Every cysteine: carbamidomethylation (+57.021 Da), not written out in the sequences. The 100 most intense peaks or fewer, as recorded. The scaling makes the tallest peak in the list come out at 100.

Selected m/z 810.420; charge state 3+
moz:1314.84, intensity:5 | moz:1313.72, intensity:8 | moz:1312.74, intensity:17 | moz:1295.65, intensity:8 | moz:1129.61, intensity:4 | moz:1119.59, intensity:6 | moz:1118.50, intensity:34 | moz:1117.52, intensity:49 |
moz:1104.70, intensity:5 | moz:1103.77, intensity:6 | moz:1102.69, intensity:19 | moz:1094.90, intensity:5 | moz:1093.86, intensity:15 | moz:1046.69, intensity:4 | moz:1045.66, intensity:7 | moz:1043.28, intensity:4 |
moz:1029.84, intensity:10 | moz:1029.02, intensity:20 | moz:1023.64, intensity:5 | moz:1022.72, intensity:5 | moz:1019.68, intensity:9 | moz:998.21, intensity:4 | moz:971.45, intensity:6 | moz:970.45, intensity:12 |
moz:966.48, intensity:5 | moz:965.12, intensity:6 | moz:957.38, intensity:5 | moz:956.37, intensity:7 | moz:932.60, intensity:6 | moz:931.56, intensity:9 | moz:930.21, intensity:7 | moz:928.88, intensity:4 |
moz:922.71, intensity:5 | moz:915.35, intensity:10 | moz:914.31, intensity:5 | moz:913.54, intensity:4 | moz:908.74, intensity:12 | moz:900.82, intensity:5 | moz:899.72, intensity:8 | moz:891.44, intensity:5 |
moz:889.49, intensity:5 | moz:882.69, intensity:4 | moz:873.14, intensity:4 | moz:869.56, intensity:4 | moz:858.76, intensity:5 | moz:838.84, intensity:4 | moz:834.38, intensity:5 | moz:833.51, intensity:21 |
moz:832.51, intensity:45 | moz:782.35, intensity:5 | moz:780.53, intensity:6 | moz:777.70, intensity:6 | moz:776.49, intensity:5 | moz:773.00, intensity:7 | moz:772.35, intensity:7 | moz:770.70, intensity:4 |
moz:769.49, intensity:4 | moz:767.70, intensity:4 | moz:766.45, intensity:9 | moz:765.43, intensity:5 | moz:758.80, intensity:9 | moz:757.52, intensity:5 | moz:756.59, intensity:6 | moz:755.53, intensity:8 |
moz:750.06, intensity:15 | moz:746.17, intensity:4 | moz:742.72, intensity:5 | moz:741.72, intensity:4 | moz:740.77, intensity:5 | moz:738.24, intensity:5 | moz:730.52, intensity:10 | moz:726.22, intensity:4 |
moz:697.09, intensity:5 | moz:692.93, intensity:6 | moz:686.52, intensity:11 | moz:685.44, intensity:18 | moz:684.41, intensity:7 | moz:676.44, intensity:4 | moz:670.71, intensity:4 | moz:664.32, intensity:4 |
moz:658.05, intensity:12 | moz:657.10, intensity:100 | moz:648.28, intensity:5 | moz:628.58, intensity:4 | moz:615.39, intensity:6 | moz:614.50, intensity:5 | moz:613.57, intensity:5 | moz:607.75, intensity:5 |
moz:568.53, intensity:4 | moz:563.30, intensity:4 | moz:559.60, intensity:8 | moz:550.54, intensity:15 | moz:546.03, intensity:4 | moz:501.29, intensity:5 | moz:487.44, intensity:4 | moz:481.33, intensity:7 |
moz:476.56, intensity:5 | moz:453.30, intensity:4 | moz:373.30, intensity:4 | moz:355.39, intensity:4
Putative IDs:
- TPDRGEVSAGFPLGNVFALQEPK: 99%
Chemical formula: C109H169N29O34 | Matched intensity: 56% | Bonds covered: 13 of 22 | Measured neutral mass: 2428.238 Da
Marked peaks: 373.30 y3 | 501.29 y4 | 550.54 b11-H2O++ | 657.10 y12++ | 685.44 y6 | 686.52 y6 isotope | 692.93 b14++ | 730.52 y13++ | 750.06 b15++ or y14-H2O++ | 755.53 b7 | 758.80 y14++ | 832.51 y7 | 833.51 y7 isotope | 908.74 b18++ | 931.56 y8 | 932.60 y8 isotope | 970.45 b10 | 971.45 b10 isotope | 1029.02 b20++ | 1045.66 y9 | 1046.69 y9 isotope | 1093.86 b21++ | 1102.69 y10 | 1103.77 y10 isotope | 1117.52 b11 | 1118.50 b11 isotope | 1312.74 y12 | 1313.72 y12 isotope

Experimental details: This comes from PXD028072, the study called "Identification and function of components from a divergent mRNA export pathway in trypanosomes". The biological source of the sample is Trypanosoma cruzi Dm28c. Recorded for this sample: strain: Dm28c; genotype: wild type. Protein digestion was performed with trypsin. The mass spectrometer was LTQ Orbitrap XL ETD. Expect fragment mass errors of up to 0.5 m/z.